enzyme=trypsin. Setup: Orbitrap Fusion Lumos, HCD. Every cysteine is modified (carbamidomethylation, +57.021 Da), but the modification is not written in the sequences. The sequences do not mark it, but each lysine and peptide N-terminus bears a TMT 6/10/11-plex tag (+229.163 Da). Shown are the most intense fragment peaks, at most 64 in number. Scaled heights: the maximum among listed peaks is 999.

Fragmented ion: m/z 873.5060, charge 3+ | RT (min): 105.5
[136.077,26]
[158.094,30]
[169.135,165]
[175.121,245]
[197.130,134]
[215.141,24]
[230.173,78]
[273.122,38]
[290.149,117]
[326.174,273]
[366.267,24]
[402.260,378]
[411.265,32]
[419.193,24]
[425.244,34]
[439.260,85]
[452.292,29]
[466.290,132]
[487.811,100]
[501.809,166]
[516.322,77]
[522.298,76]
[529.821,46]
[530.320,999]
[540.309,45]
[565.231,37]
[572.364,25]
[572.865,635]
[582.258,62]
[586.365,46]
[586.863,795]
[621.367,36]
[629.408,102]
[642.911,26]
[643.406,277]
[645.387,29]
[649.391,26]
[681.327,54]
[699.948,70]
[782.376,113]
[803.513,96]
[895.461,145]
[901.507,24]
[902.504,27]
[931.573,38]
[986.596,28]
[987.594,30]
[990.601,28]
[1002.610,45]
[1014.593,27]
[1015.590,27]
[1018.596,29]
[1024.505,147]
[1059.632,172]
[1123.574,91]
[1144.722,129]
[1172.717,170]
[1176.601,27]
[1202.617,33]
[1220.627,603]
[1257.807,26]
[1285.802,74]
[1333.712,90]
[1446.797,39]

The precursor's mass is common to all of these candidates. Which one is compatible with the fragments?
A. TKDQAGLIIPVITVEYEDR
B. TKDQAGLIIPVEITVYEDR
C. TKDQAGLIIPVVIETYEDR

TKDQAGLIIPVEITVYEDR (B). A count of matched b and y ions gives 22 for A, 25 for B and 22 for C.

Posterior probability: 0.99
Ions assigned:
immonium Y 136.077
y1-NH3 158.094
internal PV-CO 169.135
y1 175.121
internal PV 197.130
internal IT 215.141
intact tag 230.173
y2-NH3 273.122
y2 290.149
internal PVE 326.174
b3^2 402.260
y3 419.193
internal IPVE 439.260
b4^2 466.290
b5^2 501.809
b6^2 530.320
internal PVEIT 540.309
y4-NH3 565.231
y4 582.258
b7^2 586.863
b8^2 643.406
y5 681.327
b9^2 699.948
y6 782.376
b3 803.513
y7 895.461
b4 931.573
b5 1002.610
y8 1024.505
b6 1059.632
y9 1123.574
a7 1144.722
b7 1172.717
y10-H2O 1202.617
y10 1220.627
a8 1257.807
b8 1285.802
y11 1333.712
y12 1446.797